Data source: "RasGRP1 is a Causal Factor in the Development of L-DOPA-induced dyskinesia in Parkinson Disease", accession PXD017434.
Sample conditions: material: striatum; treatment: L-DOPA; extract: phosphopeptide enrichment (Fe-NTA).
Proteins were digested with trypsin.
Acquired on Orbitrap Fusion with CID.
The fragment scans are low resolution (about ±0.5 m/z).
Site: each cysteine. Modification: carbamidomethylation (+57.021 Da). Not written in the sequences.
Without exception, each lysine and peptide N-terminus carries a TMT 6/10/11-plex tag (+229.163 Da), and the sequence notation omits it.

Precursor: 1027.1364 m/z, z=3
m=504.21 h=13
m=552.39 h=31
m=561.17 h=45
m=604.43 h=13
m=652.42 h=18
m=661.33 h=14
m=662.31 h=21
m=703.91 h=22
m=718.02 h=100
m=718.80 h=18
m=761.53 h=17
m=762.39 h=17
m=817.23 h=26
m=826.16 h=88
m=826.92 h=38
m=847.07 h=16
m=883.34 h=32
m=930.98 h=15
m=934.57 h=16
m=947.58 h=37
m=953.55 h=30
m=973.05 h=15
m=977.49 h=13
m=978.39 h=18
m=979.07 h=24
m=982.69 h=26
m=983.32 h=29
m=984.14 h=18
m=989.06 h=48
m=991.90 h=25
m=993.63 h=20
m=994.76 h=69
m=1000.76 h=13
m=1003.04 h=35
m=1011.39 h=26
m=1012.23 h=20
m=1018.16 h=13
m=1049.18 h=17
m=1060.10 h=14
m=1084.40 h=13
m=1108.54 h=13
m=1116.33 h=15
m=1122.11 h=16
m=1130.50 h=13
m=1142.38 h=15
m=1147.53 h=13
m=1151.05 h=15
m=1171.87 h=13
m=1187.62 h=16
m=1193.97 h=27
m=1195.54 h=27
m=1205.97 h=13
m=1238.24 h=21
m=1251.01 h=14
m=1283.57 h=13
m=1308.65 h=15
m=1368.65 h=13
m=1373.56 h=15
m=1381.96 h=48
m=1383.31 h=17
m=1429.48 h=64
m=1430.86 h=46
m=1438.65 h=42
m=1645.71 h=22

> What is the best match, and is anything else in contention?
AVQHLQTISNLSENQAS[+79.9663]EEEDELGE
Est. probability: 99%

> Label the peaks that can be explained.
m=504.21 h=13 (b(7)++)
m=552.39 h=31 (unassigned)
m=561.17 h=45 (b(8)++)
m=604.43 h=13 (b(9)++)
m=652.42 h=18 (unassigned)
m=661.33 h=14 (b(10)++)
m=662.31 h=21 (unassigned)
m=703.91 h=22 (unassigned)
m=718.02 h=100 (b(11)++)
m=718.80 h=18 (unassigned)
m=761.53 h=17 (b(12)++ or b(5)-NH3)
m=762.39 h=17 (unassigned)
m=817.23 h=26 (unassigned)
m=826.16 h=88 (b(13)++)
m=826.92 h=38 (unassigned)
m=847.07 h=16 (unassigned)
m=883.34 h=32 (b(14)++)
m=930.98 h=15 (unassigned)
m=934.57 h=16 (unassigned)
m=947.58 h=37 (unassigned)
m=953.55 h=30 (unassigned)
m=973.05 h=15 (unassigned)
m=977.49 h=13 (unassigned)
m=978.39 h=18 (unassigned)
m=979.07 h=24 (unassigned)
m=982.69 h=26 (b(16)++)
m=983.32 h=29 (unassigned)
m=984.14 h=18 (unassigned)
m=989.06 h=48 (unassigned)
m=991.90 h=25 (unassigned)
m=993.63 h=20 (unassigned)
m=994.76 h=69 (prec-H3PO4+++)
m=1000.76 h=13 (unassigned)
m=1003.04 h=35 (unassigned)
m=1011.39 h=26 (unassigned)
m=1012.23 h=20 (unassigned)
m=1018.16 h=13 (unassigned)
m=1049.18 h=17 (unassigned)
m=1060.10 h=14 (unassigned)
m=1084.40 h=13 (unassigned)
m=1108.54 h=13 (unassigned)
m=1116.33 h=15 (y(9))
m=1122.11 h=16 (unassigned)
m=1130.50 h=13 (b(18)++)
m=1142.38 h=15 (unassigned)
m=1147.53 h=13 (unassigned)
m=1151.05 h=15 (unassigned)
m=1171.87 h=13 (unassigned)
m=1187.62 h=16 (y(10))
m=1193.97 h=27 (unassigned)
m=1195.54 h=27 (b(19)++)
m=1205.97 h=13 (unassigned)
m=1238.24 h=21 (unassigned)
m=1251.01 h=14 (unassigned)
m=1283.57 h=13 (unassigned)
m=1308.65 h=15 (unassigned)
m=1368.65 h=13 (unassigned)
m=1373.56 h=15 (unassigned)
m=1381.96 h=48 (b(22)++)
m=1383.31 h=17 (unassigned)
m=1429.48 h=64 (y(12))
m=1430.86 h=46 (unassigned)
m=1438.65 h=42 (b(23)++)
m=1645.71 h=22 (y(14))